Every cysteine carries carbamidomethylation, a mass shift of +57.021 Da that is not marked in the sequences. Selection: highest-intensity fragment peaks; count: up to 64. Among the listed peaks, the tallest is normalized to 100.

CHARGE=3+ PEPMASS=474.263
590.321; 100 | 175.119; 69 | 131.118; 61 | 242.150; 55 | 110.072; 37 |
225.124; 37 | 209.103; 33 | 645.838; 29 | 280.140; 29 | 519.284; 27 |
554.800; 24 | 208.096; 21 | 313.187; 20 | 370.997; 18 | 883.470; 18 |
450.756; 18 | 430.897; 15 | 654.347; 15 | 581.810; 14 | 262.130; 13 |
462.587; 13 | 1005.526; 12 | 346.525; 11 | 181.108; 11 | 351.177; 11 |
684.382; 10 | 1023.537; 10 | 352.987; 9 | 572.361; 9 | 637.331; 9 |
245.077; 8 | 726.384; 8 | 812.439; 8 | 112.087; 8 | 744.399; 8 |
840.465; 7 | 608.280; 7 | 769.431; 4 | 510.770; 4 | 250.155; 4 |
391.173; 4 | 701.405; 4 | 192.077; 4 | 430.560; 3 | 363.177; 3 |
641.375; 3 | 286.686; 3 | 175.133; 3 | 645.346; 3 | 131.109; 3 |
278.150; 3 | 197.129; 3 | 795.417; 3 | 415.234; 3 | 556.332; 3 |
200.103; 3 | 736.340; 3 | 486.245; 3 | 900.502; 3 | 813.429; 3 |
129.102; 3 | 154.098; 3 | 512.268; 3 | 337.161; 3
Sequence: LQAAHAQEQIRR
Estimated confidence: secure, 99%
Mods: none; Elemental formula: C59H101N23O18; Theoretical neutral mass: 1419.7695 Da; Organism: Homo sapiens; Precursor neutral mass: 1419.767 Da; Stretches of unproven order: Q9-R11
Labelled peaks:
110.07: imm. H
112.09: imm. R-NH3
175.12: y1
181.11: internal-AH-CO
200.10: internal-QA
209.10: internal-AH
225.12: b2-NH3
242.15: b2
280.14: internal-AAH
286.69: y4^2+
313.19: b3
337.16: internal-HAQ
351.18: internal-AAHA
415.23: y6^2+
450.76: y7^2+
510.77: y8-NH3^2+
519.28: y8^2+
554.80: y9^2+
572.36: y4
581.81: y10-NH3^2+
590.32: y10^2+
645.35: y11-H2O^2+
645.84: y11-NH3^2+
654.35: y11^2+
684.38: y5-NH3
701.41: y5
812.44: y6-NH3
883.47: y7-NH3
900.50: y7

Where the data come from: Taxon: Homo sapiens. Fragmentation method: HCD.